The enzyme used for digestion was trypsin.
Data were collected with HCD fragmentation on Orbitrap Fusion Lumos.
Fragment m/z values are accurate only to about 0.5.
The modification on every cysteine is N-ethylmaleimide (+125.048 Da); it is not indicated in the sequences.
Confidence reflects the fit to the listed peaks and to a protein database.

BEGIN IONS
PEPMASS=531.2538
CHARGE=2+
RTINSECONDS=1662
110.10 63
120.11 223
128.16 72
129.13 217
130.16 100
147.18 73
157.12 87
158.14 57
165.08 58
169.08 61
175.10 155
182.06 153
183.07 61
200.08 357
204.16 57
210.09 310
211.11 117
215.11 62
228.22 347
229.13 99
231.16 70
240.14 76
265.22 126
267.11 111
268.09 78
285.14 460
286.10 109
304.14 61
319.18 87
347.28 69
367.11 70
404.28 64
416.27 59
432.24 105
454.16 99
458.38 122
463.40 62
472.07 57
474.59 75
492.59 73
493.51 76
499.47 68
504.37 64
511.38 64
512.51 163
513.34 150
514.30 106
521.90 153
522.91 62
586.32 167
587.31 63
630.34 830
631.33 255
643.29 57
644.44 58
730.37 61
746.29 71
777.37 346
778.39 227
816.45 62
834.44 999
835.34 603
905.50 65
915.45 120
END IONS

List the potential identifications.
[Acetyl]-NAGFTPQER
Match confidence: high

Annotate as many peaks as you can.
imm. F: 120.11
a1: 129.13
b1: 157.12
y1: 175.10
a2: 200.08
b2-H2O: 210.09
b2: 228.22
y4²⁺: 265.22
b3-H2O: 267.11
b3: 285.14
y2: 304.14
a4: 404.28
y3 or b4: 432.24
y4-H2O: 511.38
y5: 630.34
y5+i: 631.33
a7: 730.37
y6: 777.37
y7-H2O: 816.45
y7: 834.44
y7+i: 835.34
y8: 905.50

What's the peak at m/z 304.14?
m/z 304.14 corresponds to y2, i.e. the last 2 residues (ER), charge 1+.

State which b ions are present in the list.
b1, b2 and b3.

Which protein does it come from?
DNA repair nuclease/redox regulator APEX1 (APEX1, P27695, Homo sapiens), residues 229 to 237 (other genes whose proteins hold it: 1).

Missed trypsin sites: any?
No missed sites.